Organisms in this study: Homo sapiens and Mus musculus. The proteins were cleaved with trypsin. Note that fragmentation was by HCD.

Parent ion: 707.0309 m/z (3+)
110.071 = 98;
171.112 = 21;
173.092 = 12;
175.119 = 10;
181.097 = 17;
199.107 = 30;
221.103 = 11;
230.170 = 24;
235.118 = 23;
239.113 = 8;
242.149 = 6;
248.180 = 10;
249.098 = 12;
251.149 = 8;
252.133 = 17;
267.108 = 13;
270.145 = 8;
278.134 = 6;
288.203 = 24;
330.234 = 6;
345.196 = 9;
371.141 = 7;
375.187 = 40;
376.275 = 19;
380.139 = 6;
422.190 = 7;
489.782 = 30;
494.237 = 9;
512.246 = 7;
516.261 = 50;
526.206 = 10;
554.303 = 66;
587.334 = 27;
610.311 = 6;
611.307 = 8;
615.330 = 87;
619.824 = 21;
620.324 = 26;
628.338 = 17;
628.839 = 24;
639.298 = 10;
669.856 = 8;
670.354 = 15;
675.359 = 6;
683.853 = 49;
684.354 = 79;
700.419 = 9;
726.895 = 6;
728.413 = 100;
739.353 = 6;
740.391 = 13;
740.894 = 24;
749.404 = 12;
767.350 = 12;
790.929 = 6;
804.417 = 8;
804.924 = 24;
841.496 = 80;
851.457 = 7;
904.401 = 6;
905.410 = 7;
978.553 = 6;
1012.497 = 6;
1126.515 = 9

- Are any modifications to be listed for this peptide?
  Yes, a TMT 6/10/11-plex tag on the N-terminus.

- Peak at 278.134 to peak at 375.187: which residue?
  The interval measures 97.053 and matches proline (P), residue mass 97.053.

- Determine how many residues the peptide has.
  The peptide is 17 residues long.

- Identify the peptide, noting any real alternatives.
  [TMT6plex]-DGNVLLHEMQIQHPTAS - 99%

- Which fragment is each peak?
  {"278.13": "y3", "375.19": "y4", "512.25": "y5", "345.20": "b1", "516.26": "b3", "615.33": "b4", "728.41": "b5", "841.50": "b6", "978.55": "b7", "489.78": "b7^2+", "554.30": "b8^2+", "619.82": "b9^2+", "683.85": "b10^2+", "740.39": "b11^2+", "804.42": "b12^2+", "494.24": "y5-H2O", "611.31": "b9-NH3^2+", "587.33": "a4", "700.42": "a5", "171.11": "int. PT-CO", "173.09": "int. TA", "181.10": "int. PT-H2O", "199.11": "int. PT", "235.12": "int. HP", "239.11": "int. HE-CO", "242.15": "int. QI", "249.10": "int. HE-H2O", "251.15": "int. LH", "252.13": "int. PTA-H2O", "267.11": "int. HE", "270.15": "int. PTA", "526.21": "int. HEMQ", "110.07": "immonium H", "230.17": "whole tag", "620.32": "b9^2+ 13C", "684.35": "b10^2+ 13C"}

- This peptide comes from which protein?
  T-complex protein 1 subunit zeta (CCT6A, P40227, Homo sapiens), residues 59 to 75 (other genes whose proteins hold it: 2).

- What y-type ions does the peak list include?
  y3, y4 and y5.

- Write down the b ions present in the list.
  b1, b3, b4, b5, b6, b7, b8, b9, b10, b11 and b12.